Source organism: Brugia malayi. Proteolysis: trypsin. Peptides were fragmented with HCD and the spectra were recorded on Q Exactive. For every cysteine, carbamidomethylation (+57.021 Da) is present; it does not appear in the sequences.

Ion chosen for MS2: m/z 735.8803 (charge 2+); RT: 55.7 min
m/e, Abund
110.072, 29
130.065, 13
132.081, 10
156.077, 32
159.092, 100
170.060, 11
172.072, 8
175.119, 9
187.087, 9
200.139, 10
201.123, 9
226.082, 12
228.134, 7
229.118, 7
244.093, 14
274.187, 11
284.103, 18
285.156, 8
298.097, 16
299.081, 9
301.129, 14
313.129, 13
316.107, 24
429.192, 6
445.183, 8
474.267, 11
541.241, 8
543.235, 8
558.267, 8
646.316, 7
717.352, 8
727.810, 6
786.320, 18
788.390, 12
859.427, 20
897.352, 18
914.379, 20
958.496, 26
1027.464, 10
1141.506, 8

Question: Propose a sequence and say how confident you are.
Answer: VENGIVAAAGDAEVR
Match probability: 99%

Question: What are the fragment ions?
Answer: 175.119 is y1 | 201.123 is a2 | 229.118 is b2 | 244.093 is internal AGD | 274.187 is y2 | 285.156 is internal NGI | 474.267 is y4 | 646.316 is y6 | 717.352 is y7 | 788.390 is y8 | 859.427 is y9 | 958.496 is y10

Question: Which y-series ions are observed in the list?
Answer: y1, y2, y4, y6, y7, y8, y9 and y10.

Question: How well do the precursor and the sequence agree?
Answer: Calc. m/z 735.8810, error -0.9 ppm.

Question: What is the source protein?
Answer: Bm8320 (Bm8320, A0A0H5SE82), residues 30 to 44.